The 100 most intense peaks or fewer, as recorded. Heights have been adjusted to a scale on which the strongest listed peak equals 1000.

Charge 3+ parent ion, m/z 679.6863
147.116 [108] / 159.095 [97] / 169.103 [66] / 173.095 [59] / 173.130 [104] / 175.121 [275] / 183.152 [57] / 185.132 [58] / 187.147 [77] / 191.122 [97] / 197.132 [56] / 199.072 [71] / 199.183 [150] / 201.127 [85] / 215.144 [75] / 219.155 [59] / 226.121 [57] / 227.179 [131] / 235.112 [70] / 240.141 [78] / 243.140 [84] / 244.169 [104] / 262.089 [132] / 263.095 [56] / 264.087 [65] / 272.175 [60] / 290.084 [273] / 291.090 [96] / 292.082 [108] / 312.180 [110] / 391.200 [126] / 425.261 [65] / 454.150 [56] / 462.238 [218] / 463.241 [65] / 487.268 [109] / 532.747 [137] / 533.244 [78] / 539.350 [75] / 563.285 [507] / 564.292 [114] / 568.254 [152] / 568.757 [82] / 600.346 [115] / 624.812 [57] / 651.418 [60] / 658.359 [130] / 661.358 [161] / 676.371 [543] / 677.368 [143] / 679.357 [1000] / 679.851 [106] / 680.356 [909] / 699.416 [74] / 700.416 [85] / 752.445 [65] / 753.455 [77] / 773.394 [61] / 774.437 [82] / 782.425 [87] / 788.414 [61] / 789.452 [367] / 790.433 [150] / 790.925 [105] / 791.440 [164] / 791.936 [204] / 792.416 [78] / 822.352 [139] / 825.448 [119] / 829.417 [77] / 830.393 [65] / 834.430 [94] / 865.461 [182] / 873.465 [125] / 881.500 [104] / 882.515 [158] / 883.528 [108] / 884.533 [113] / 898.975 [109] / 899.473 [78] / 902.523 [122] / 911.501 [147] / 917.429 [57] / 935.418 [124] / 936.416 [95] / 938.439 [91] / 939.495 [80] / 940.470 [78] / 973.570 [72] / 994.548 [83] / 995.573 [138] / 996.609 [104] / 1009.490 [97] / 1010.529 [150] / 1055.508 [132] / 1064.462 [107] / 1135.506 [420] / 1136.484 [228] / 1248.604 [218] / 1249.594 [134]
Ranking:
1) KTC(cam)ESDTLEALLLTASER - very strong
Mods: carbamidomethylation on C3
Theoretical neutral mass: 2036.0096 Da
Precursor mass error: +13.5 ppm
Share of listed intensity explained: 31%
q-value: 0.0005
Source protein: UDP-glucose:glycoprotein glucosyltransferase 1 (UGGT1, Q9NYU2)
Location: 157-174
Residues whose order the peaks leave open: K1-T7, S16-E17
Annotated peaks: y1 175.121, y3 391.200, y4 462.238, y4 13C 463.241, b9++ 532.747, b9++ 13C 533.244, y5 563.285, y5 13C 564.292, b10++ 568.254, b10++ 13C 568.757, y6-H2O 658.359, y6 676.371, b14++ 788.414, y7 789.452, b7 822.352, y8-H2O 884.533, y8 902.523, b8-H2O 917.429, b8 935.418, b8 13C 936.416, y9 973.570, b9 1064.462, b10 1135.506, b11 1248.604

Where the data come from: Organism of origin: Homo sapiens. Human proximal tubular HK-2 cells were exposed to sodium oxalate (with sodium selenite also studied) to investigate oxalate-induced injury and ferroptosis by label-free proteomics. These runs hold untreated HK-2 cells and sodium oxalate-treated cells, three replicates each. The sample: strain: HK-2; material: cells. Protein cleavage by trypsin. Note that the data were acquired on Q Exactive with HCD fragmentation.